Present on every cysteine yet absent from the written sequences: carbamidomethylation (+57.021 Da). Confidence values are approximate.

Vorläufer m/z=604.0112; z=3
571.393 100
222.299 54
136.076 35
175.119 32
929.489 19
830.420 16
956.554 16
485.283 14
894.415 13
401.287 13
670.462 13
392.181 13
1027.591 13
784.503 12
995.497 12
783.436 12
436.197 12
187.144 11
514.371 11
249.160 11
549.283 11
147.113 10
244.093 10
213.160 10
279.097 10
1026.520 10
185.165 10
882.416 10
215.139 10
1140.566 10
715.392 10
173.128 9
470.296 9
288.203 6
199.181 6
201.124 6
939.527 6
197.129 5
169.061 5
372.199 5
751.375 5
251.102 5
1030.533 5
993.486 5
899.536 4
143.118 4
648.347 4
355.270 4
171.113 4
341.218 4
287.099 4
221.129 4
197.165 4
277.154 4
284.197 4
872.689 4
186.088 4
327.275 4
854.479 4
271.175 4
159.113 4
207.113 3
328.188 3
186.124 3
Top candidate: KILDQGQAGDNVGLLLR
Conf.: almost certain, 99%
Other candidates: none in contention
Share of listed intensity explained: 45%
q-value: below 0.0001
Assigned peaks: 571.393 y5; 175.119 y1; 956.554 y9; 401.287 y3; 670.462 y6; 1027.591 y10; 784.503 y7; 783.436 b7; 514.371 y4; 244.093 internal DQ; 1026.520 b10; 1140.566 b11; 470.296 b4; 288.203 y2; 939.527 y9-NH3; 899.536 y8; 143.118 internal GL-CO; 355.270 b3; 171.113 internal GL; 287.099 internal GDN; 284.197 internal GLL; 186.088 internal QG; 327.275 a3; 854.479 b8; 271.175 y2-NH3; 328.188 b6^2+

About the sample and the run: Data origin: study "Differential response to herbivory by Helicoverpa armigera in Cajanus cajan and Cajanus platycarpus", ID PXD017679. The origin of the sample is Cajanus cajan. Recorded for this sample: material: leaf. The protease here was trypsin. Source instrument: Q Exactive HF.